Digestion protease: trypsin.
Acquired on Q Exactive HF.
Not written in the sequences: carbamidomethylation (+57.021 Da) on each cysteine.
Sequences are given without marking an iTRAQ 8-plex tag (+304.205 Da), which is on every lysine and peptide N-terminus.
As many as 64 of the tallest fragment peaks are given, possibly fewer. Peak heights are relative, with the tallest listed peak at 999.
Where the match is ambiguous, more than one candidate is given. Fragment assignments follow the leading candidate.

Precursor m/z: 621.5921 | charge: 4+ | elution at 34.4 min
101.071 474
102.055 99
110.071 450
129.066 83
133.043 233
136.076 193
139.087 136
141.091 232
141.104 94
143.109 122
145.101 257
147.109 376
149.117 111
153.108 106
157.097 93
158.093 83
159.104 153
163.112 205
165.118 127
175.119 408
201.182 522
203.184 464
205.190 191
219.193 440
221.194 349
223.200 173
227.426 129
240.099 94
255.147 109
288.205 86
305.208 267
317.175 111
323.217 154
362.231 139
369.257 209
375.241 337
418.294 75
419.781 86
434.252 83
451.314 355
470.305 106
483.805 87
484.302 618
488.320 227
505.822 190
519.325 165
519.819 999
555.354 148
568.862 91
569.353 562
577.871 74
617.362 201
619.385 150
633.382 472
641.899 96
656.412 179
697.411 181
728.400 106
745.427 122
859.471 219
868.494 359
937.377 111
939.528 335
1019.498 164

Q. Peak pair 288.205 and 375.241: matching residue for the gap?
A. The residue matching the gap of 87.036 is serine (S), residue mass 87.032.

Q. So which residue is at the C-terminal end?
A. Arginine, written R.

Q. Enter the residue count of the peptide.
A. Residues: 16.

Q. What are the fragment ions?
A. 175.119 -> y1+ +R; 288.205 -> y2+ +L; 375.241 -> y3+ +S; 488.320 -> y4+ +L; 617.362 -> y5+ +E; 745.427 -> y6+ +Q; 859.471 -> y7+ +N; 1019.498 -> y8+ +C; 369.257 -> b1++ +K; 419.781 -> b2++ +T; 484.302 -> b3++ +E; 519.819 -> b4++ +A; 569.353 -> b5++ +V; 633.382 -> b6++ +Q; 697.411 -> b7++ +Q; 158.093 -> y1-NH3+; 470.305 -> y4-H2O+; 728.400 -> y6-NH3+; 101.071 -> immonium Q; 102.055 -> immonium E; 133.043 -> immonium C(cam)

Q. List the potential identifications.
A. KTEAVQQACNQELSLR
Assignment confidence: near certain, 99%